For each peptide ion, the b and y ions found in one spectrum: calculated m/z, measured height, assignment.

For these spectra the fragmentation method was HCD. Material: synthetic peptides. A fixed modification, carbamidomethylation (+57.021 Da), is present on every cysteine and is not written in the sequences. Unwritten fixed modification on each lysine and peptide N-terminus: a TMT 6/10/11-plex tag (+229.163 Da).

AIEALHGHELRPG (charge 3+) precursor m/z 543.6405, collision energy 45
<peaks>
1. 173.092  24 = y2
2. 301.207  35 = b1
3. 329.193  5 = y3
4. 354.693  6 = y6++
5. 383.204  3 = y7++
6. 414.291  33 = b2
7. 432.761  3 = b6++
8. 442.277  26 = y4
9. 451.733  5 = y8++
10. 461.271  3 = b7++
11. 529.801  1 = b8++
12. 543.334  100 = b3
13. 571.320  20 = y5
14. 594.322  4 = b9++
15. 614.371  81 = b4
16. 708.379  16 = y6
17. 727.455  20 = b5
18. 765.400  35 = y7
19. 864.514  1 = b6
20. 902.459  9 = y8
21. 921.536  1 = b7
22. 1086.580  1 = y10
</peaks>

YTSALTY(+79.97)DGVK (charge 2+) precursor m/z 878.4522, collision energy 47
<peaks>
1. 376.276  100 = y1
2. 393.234  91 = b1
3. 475.344  13 = y2
4. 494.281  51 = b2
5. 532.366  74 = y3
6. 581.313  77 = b3
7. 647.393  11 = y4
8. 652.350  63 = b4
9. 765.434  22 = b5
10. 866.482  8 = b6
11. 890.422  3 = y5
12. 991.470  2 = y6
13. 1224.539  3 = b8
</peaks>

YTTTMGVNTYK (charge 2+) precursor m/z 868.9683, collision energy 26
<peaks>
1. 376.276  100 = y1
2. 393.234  86 = b1
3. 494.281  57 = b2
4. 539.339  43 = y2
5. 595.329  43 = b3
6. 640.387  29 = y3
7. 696.377  57 = b4
8. 754.430  86 = y4
9. 827.417  86 = b5
10. 853.498  29 = y5
11. 884.439  43 = b6
12. 910.520  86 = y6
13. 983.507  57 = b7
14. 1041.560  43 = y7
15. 1097.550  29 = b8
16. 1142.608  43 = y8
17. 1198.598  29 = b9
18. 1243.655  57 = y9
19. 1344.703  86 = y10
20. 1361.661  29 = b10
</peaks>